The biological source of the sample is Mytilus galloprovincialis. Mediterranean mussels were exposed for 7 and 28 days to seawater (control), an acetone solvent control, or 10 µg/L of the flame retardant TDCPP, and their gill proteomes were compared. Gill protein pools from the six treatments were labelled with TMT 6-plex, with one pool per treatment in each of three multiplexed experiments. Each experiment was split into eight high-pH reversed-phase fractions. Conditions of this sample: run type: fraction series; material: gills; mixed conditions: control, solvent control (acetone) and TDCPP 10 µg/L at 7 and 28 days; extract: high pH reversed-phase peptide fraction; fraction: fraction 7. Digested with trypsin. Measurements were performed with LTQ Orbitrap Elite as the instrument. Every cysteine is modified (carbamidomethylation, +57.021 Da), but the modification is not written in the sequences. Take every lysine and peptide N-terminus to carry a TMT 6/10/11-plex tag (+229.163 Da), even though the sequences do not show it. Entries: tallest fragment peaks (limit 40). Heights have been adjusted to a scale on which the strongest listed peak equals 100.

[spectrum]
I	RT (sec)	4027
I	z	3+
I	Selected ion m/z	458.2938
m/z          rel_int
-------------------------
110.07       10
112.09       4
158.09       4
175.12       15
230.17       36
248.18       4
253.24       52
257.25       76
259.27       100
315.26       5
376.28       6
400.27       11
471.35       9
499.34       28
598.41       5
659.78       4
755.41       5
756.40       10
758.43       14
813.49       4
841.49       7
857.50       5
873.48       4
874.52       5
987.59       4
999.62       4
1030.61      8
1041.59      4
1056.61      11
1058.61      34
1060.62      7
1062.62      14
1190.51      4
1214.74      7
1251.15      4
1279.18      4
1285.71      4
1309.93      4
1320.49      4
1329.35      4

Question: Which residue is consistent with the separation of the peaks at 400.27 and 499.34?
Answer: Taking the difference yields 99.07, in agreement with valine (V), residue mass 99.07.

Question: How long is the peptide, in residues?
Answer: Its length is 8 residues.

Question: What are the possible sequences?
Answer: LGVVNEKR (confidence 99%)

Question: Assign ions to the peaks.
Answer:
imm(R-NH3) 112.09
y1-NH3+ 158.09
y1+ 175.12
whole tag 230.17
a1+ 315.26
b2+ 400.27
a3+ 471.35
b3+ 499.34
b4+ 598.41
y4-NH3+ 758.43
b6+ 841.49
y5-NH3+ 857.50
y5+ 874.52
y7+ 1030.61

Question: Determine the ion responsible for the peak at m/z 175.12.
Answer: The ion y1+ gives the peak at m/z 175.12; it corresponds to the last residue (R), charge 1+.

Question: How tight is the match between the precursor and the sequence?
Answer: The m/z calculates to 458.2941, so the error is -0.6 ppm.

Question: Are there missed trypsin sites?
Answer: Cleavage was missed after K7, for a total of 1.